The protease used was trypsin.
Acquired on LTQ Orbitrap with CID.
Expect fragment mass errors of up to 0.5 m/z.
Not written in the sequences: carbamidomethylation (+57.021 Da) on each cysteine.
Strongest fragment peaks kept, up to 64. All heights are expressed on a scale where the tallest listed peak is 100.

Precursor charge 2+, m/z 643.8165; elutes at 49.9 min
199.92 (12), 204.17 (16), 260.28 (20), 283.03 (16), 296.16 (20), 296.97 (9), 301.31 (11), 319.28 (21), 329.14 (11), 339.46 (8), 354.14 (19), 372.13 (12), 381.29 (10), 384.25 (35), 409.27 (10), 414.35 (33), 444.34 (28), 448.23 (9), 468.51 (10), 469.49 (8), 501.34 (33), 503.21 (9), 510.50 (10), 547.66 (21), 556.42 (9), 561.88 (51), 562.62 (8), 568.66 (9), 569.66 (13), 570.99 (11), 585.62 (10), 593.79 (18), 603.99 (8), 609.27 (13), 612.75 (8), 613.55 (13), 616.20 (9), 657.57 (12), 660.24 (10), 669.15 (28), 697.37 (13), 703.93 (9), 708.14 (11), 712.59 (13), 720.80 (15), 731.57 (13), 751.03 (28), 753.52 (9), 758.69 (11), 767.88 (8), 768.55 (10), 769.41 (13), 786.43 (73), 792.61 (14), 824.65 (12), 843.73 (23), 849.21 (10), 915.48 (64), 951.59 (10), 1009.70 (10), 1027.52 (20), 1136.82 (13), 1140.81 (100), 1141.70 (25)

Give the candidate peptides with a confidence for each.
GGEKPSTEGPSIQ (prob. 99%)

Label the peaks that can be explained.
y2 260.28
y4 444.34
y5 501.34
y7 731.57
y9 915.48
b4 372.13
b6 556.42
b8 786.43
b11 1027.52
b12 1140.81
b8-NH3 769.41
b12 M+1 1141.70

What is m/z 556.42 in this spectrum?
m/z 556.42 is b6: the first 6 residues (GGEKPS), charge 1+.